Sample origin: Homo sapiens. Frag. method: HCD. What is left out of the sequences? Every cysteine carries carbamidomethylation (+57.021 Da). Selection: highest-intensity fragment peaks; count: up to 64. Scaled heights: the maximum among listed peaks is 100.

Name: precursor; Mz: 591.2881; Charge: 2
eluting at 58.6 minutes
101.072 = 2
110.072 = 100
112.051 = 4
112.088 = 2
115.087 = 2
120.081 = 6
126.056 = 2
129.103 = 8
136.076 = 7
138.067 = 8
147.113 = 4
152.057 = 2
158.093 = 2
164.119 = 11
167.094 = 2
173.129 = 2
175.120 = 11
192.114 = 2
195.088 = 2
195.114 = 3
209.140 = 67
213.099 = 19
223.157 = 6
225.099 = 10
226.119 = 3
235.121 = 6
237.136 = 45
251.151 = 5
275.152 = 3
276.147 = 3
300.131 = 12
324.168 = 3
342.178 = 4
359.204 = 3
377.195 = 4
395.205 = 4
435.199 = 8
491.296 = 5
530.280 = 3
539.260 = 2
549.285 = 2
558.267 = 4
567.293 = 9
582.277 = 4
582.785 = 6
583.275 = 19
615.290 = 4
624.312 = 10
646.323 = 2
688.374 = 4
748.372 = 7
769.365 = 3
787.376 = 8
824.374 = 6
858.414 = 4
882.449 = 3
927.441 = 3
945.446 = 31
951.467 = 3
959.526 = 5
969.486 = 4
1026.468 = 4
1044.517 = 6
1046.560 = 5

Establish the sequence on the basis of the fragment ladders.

Converting the precursor at m/z 591.2881 (2+) to neutral mass gives 1180.562 Da.

y ladder as read from the C-terminus, with water plus a proton (19.018) as the base:
y2 213.099: +194.081 = a gap that fits G + H (order open)
y3 300.131: +87.032 = S
y 567.293: +267.162 = a stretch of undetermined residues
y 624.312: +57.019 = G
y 787.376: +163.064 = Y
y 858.414: +71.038 = A
y 945.446: +87.032 = S
y 1044.517: +99.071 = V
From the last y ion to the whole peptide (MH+): 137.05 = H

b series read N-terminus first; origin at a proton (1.007):
b2 237.136: +236.129 = a gap that fits H + V (order open)
b3 324.168: +87.032 = S
b4 395.205: +71.037 = A
b5 558.267: +163.062 = Y
b6 615.290: +57.023 = G
b8 769.365: +154.075 = a gap that fits G + P (order open)
b9 882.449: +113.084 = L/I
b10 969.486: +87.037 = S
What is left from the last b ion to MH+ less water: 194.07 = a gap that fits G + H (order open)

That gives HVSAYG[154.075 Da]LS[194.081 Da]; these steps do not settle the rest. I and L are not distinguished.

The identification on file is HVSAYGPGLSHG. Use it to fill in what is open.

- PG: calculated 154.074, observed 154.075
- HG: calculated 194.080, observed 194.081
Total: 1180.563 Da calculated, 1180.562 Da from the precursor.

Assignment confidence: secure, 99%
Ion assignments: immonium H at 110.072; immonium Y at 136.076; y2-H2O at 195.088; a2 at 209.140; y2 at 213.099; int SH at 225.099; b2 at 237.136; y3 at 300.131; b3 at 324.168; b4-H2O at 377.195; b4 at 395.205; y6-H2O at 549.285; b5 at 558.267; y6 at 567.293; b6 at 615.290; y7 at 624.312; b8 at 769.365; y8 at 787.376; y9 at 858.414; b9 at 882.449; y10-H2O at 927.441; y10 at 945.446; b10-H2O at 951.467; b10 at 969.486; y11 at 1044.517